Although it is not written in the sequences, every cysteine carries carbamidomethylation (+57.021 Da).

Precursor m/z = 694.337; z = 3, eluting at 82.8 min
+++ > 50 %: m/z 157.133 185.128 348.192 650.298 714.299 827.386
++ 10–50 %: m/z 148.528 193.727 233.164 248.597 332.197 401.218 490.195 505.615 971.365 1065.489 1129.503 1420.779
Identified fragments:
ion	m/z
y5	714.299
y6	827.386
y9	1129.503
b2	185.128
b3	332.197
y5-64	650.298
a2	157.133
internal FLS	348.192
Best match: IAFLSFLCSSQICM[Oxidation]M[Oxidation]IK
Confidence in the match: 90%
Modified residues: oxidation on M14 and oxidation on M15; Molecular formula: C91H149N21O26S4; Theoretical neutral mass: 2079.9865 Da; Explained intensity: 57%; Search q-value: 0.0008; Source protein: aldehyde dehydrogenase (NAD(+)) (ASPBRDRAFT_50012, A0A1L9UZG1); Protein positions: 267-283; Organism: Aspergillus brasiliensis

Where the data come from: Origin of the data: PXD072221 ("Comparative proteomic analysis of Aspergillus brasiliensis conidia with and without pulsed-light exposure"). This one is from Aspergillus brasiliensis CBS 101740. Sample conditions: strain: CBS 101740; material: conidia; treatment: untreated control; dose: 0 J/cm2. Digest: trypsin. The instrument was Q Exactive HF.